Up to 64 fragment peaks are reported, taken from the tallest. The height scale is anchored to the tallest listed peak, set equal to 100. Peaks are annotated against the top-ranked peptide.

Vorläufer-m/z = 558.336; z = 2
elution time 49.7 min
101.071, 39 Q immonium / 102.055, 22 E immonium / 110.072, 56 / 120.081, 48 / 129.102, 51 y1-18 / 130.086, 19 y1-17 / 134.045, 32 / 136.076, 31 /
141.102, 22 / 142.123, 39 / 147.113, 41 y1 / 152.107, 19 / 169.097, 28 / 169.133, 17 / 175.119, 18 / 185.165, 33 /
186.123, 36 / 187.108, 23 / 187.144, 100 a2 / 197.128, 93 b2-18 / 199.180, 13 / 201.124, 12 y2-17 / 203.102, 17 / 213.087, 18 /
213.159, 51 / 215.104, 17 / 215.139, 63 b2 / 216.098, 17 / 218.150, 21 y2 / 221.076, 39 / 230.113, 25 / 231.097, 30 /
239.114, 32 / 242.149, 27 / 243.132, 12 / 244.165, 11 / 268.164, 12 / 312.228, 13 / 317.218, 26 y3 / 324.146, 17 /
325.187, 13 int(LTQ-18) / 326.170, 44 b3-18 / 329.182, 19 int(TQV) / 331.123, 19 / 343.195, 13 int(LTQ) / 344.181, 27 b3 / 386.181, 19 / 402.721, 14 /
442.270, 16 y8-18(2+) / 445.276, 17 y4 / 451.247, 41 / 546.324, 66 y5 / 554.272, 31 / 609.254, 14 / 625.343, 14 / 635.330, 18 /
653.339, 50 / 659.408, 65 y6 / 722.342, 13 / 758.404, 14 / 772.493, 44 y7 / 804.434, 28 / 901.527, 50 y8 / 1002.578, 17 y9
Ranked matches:
#1 LTEILTQVAK - 99%
Formula: C50H90N12O16
Matched intensity: 46%
Bonds covered: 9 of 9
Organism: Drosophila melanogaster
Stretches of unproven order: none

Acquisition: The material is from Drosophila melanogaster. The protease here was trypsin. Spectra were recorded on Q Exactive using HCD fragmentation.